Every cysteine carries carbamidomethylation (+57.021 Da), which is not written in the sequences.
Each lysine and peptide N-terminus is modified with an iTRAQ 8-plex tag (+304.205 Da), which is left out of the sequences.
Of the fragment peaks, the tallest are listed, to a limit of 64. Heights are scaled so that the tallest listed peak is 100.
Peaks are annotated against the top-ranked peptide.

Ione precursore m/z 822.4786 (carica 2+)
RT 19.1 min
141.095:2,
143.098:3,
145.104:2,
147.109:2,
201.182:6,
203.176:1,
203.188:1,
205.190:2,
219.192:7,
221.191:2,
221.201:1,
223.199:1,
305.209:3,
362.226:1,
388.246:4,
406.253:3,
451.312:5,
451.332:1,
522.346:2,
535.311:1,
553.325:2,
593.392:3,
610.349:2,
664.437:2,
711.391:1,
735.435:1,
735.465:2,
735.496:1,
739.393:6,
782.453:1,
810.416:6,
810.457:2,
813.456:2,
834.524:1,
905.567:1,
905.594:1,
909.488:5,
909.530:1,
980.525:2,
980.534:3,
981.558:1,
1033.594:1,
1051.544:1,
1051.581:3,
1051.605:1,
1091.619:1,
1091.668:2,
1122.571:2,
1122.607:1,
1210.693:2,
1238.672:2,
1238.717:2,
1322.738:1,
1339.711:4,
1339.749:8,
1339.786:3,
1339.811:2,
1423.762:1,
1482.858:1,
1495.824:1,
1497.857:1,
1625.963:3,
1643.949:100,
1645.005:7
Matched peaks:
451.312,y1
522.346,y2
593.392,y3
664.437,y4
735.465,y5
834.524,y6
905.567,y7
1091.619,y9
1238.717,y10
406.253,b1
553.325,b2
610.349,b3
739.393,b4
810.416,b5
909.488,b6
980.534,b7
1051.581,b8
1122.607,b9
535.311,b2-H2O
711.391,a4
1643.949,precursor
305.209,tag ion
Best match: TFGEAVAAAAK
Estimated probability: 0.99
Monoisotopic mass: 1642.9504 Da; Error: -4.7 ppm; Matched intensity: 63%; Order not fixed by the main ion series: none

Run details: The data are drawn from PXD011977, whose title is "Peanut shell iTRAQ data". Species sampled: Arachis hypogaea. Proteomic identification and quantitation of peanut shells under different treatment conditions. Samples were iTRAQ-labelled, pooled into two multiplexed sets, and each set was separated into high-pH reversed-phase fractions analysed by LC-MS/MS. Conditions of this sample: run type: fraction series; material: shell; extract: high-pH reversed-phase peptide fraction; itraq channels: mixed treatment conditions. Enzyme used for proteolysis: trypsin. Data were collected on TripleTOF 5600.